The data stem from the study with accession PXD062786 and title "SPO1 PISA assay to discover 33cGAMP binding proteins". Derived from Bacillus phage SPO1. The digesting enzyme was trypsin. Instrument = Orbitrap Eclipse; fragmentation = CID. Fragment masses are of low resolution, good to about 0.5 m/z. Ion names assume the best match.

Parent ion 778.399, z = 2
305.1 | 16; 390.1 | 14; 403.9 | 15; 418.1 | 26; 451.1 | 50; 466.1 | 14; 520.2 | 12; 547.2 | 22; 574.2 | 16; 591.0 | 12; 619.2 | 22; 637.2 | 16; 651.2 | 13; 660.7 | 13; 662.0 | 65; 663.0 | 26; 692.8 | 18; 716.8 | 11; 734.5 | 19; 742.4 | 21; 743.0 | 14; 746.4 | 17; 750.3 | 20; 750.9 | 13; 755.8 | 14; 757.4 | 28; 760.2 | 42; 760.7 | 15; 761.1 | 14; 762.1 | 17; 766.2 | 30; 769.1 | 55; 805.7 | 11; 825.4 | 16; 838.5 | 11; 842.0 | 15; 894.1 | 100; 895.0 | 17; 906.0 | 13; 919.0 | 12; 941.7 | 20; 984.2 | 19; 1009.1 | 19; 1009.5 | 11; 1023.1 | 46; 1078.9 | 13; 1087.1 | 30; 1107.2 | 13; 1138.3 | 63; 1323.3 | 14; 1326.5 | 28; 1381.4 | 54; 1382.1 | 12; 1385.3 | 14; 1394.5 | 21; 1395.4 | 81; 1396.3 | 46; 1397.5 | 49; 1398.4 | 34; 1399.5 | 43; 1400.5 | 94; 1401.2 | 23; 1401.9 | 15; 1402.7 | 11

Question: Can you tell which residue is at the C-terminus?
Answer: It is arginine (R).

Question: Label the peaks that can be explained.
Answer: y3 +NDR (403.9); y7 (894.1); y8 +D (1009.1); y9 +E (1138.3); b1 +[TMTpro]-I (418.1); b2 +E (547.2); b3 +D (662.0); b4 +Y (825.4); b6 +VV (1023.1); b9 +END (1381.4); a1 (390.1); precursor-H2O 2+ (769.1); b3 M+1 (663.0); y7 M+1 (895.0)

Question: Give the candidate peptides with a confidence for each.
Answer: {"[TMTpro]-IEDYVVENDR": "98%"}